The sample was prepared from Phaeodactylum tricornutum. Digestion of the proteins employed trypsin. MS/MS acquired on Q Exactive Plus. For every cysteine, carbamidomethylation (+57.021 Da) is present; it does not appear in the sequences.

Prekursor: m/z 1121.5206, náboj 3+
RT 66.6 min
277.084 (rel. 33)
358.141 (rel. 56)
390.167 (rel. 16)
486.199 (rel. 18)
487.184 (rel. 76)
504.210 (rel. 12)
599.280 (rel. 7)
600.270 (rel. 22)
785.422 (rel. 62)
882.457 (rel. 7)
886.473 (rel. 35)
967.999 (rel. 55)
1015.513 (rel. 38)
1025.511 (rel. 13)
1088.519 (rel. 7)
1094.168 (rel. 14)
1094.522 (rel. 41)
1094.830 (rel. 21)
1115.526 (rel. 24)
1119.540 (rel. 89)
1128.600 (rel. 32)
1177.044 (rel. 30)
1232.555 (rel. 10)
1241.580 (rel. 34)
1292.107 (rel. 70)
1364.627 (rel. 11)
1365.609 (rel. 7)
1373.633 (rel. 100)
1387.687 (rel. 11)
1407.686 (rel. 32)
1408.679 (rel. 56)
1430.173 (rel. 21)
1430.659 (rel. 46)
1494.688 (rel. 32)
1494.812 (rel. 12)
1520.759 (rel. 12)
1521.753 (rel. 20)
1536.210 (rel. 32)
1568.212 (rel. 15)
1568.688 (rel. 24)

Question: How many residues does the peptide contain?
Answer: Residue count: 29.

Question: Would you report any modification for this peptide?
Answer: Yes, this peptide has oxidation on M3.

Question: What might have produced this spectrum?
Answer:
- QVM(+15.99)ELYTEDGMDRPFFCVIETPGSGNVVR [secure, 99%]

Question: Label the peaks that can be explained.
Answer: 277.084: M(+15.99)E internal, 358.141: b3-NH3+, 390.167: M(+15.99)EL internal, 486.199: b4-H2O+, 487.184: b4-NH3+, 504.210: b4+, 599.280: b5-H2O+, 600.270: b5-NH3+, 785.422: y8+, 886.473: y9+, 967.999: y17++, 1015.513: y10+, 1025.511: y18++, 1115.526: prec-H2O+++, 1119.540: y20++, 1128.600: y11+, 1177.044: y21++, 1241.580: y22++, 1292.107: y23++, 1364.627: y24-H2O++, 1373.633: y24++, 1387.687: y13+, 1430.173: y25++, 1494.688: y26++, 1536.210: y27-CH4SO++, 1568.212: y27++

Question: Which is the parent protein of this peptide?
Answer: Uncharacterized protein (PTTT1_LOCUS37588, A0A8J9X4X0), residues 193 to 221.

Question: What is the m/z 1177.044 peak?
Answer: Ion y21++ is the peak at m/z 1177.044: the last 21 residues (DGMDRPFFCVIETPGSGNVVR), charge 2+.